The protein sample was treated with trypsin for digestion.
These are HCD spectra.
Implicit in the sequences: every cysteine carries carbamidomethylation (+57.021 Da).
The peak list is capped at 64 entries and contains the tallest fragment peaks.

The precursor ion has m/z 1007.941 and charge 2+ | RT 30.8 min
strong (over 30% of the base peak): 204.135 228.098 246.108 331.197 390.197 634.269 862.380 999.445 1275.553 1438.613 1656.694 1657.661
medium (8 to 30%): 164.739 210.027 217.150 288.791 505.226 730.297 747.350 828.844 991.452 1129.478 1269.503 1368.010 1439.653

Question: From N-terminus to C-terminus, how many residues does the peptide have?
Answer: 18 residues in total.

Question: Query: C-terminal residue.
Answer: Residue: lysine (K).

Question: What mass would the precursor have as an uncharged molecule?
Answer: Subtract 1.00728 from the m/z and multiply the result by 2: 2013.867 Da.

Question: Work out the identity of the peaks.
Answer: 204.135: y2, 228.098: b3-H2O, 246.108: b3, 390.197: y4, 505.226: y5, 634.269: y6, 747.350: y7, 828.844: y14++, 862.380: y8, 999.445: y9, 1275.553: y11, 1438.613: y12, 1656.694: y14

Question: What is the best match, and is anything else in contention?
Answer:
- STGISMYFEHDLEDGEGK: very strong, 99%

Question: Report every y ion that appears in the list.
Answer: y2, y4, y5, y6, y7, y8, y9, y11, y12 and y14.

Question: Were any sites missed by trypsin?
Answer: Zero missed sites.